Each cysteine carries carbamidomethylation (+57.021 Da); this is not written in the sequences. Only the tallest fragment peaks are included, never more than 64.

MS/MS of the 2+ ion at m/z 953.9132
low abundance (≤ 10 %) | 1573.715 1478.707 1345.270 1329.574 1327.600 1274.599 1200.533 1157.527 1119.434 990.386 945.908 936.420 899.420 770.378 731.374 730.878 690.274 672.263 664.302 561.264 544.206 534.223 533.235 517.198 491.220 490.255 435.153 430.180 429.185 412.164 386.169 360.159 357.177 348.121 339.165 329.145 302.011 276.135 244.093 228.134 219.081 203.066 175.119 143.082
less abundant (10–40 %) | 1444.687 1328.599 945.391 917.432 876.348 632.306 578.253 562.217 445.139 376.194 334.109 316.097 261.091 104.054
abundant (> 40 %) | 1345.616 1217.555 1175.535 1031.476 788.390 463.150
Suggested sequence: DSMEVQWNEPISDGGSR (prob. 0.99)
Chemical formula: C78H119N23O31S | Calculated mass: 1905.8163 Da | Bond coverage: 12 of 16 | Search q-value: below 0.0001 | From protein: Titin (TTN, Q8WZ42) | Residues: 23282-23298 | Protein's organism: Homo sapiens | Order not fixed by the main ion series: D1-S2, P10-I11, G14-S16
Fragment matches: 175.119 y1+; 376.194 y4+; 491.220 y5+; 578.253 y6+; 788.390 y8+; 917.432 y9+; 1031.476 y10+; 1217.555 y11+; 1345.616 y12+; 1444.687 y13+; 1573.715 y14+; 203.066 b2+; 334.109 b3+; 463.150 b4+; 562.217 b5+; 690.274 b6+; 876.348 b7+; 1119.434 b9+; 1329.574 b11+; 770.378 y8-H2O+; 899.420 y9-H2O+; 1200.533 y11-NH3+; 1327.600 y12-H2O+; 1328.599 y12-NH3+; 664.302 y12-H2O++; 316.097 b3-H2O+; 445.139 b4-H2O+; 544.206 b5-H2O+; 672.263 b6-H2O+; 435.153 a4+; 534.223 a5+; 945.391 precursor-NH3++; 219.081 SM internal; 228.134 VQ internal; 244.093 NE internal; 261.091 ME internal; 339.165 EVQ-H2O internal; 348.121 SME internal; 357.177 EVQ internal; 360.159 MEV internal; 429.185 QWN internal; 104.054 M immonium

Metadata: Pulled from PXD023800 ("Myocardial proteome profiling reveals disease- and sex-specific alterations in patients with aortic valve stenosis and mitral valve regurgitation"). Sample origin: Homo sapiens. Experimental condition: run type: pooled QC; method: Q Exactive HF-X, label-free data-dependent acquisition, unfractionated. Peptides were produced with trypsin as the protease. How were the ions fragmented? By HCD.